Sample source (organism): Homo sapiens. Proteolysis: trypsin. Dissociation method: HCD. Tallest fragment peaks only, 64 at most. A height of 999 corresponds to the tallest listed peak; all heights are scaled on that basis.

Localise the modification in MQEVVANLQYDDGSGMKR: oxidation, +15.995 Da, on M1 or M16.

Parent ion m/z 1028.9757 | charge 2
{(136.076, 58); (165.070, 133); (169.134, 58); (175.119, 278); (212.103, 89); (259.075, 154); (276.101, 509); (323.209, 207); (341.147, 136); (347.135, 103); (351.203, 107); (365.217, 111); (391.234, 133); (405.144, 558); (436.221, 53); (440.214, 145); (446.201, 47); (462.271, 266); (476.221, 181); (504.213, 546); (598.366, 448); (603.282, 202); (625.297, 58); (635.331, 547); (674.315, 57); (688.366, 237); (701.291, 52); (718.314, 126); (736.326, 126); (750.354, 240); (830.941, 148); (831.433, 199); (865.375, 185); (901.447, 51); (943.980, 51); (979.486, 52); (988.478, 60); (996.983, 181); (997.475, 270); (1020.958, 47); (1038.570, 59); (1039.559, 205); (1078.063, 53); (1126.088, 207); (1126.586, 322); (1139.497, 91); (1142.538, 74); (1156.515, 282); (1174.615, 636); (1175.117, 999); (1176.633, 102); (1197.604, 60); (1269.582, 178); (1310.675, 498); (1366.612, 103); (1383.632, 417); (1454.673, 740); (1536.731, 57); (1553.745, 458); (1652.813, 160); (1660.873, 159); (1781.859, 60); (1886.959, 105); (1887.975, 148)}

The site is M1, that is, M[Oxidation]QEVVANLQYDDGSGMKR. Looking at b3 at 405.144, y6 at 635.331 and y13 at 1454.673, the match is with M1, not with M16.

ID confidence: 99%
Fragment assignments: 136.076 [imm. Y], 175.119 [y1], 212.103 [b2-CH4SO], 259.075 [b2-NH3], 276.101 [b2], 341.147 [b3-CH4SO], 405.144 [b3], 440.214 [b4-CH4SO], 476.221 [a4], 504.213 [b4], 603.282 [b5], 635.331 [y6], 674.315 [b6], 750.354 [y7], 865.375 [y8], 901.447 [b8], 996.983 [prec-CH4SO 2+], 1156.515 [y10], 1269.582 [y11], 1366.612 [y12-NH3], 1383.632 [y12], 1454.673 [y13], 1536.731 [y14-NH3], 1553.745 [y14], 1652.813 [y15], 1781.859 [y16]